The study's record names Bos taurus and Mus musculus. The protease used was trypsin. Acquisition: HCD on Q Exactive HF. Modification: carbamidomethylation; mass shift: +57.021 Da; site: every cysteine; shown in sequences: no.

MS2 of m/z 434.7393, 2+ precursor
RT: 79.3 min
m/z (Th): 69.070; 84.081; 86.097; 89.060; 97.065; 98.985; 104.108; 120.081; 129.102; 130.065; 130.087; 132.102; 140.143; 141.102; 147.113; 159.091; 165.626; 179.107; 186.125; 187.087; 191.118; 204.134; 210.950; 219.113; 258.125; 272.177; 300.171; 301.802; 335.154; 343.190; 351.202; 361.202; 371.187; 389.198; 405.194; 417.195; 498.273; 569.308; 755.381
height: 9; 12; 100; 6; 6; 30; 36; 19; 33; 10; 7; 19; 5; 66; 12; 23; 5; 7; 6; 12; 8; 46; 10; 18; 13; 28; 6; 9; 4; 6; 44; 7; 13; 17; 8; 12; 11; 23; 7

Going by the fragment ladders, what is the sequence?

Charge 2+ and m/z 434.7393 put the neutral mass of the precursor at 867.464 Da.

y ions: C-terminus first, starting mass water plus a proton (19.018):
y1 147.113: +128.095 = K
y2 204.134: +57.021 = G
y3 351.202: +147.068 = F
y4 498.273: +147.071 = F
y5 569.308: +71.035 = A
y6 755.381: +186.073 = W
Difference between MH+ and the last y ion: 113.09 = L/I

IWAFFGK matches; calculated mass 867.464 Da. Telling L from I takes more than these masses.

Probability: 99%
Annotation: 84.081 -> imm(K-NH3) | 86.097 -> imm(L/I) | 120.081 -> imm(F) | 129.102 -> y1-H2O | 130.087 -> y1-NH3 | 147.113 -> y1 | 159.091 -> imm(W) | 186.125 -> y2-H2O | 191.118 -> internal-AF-CO | 204.134 -> y2 | 219.113 -> internal-AF | 258.125 -> internal-WA | 272.177 -> a2 | 300.171 -> b2 | 351.202 -> y3 | 405.194 -> internal-WAF | 498.273 -> y4 | 569.308 -> y5 | 755.381 -> y6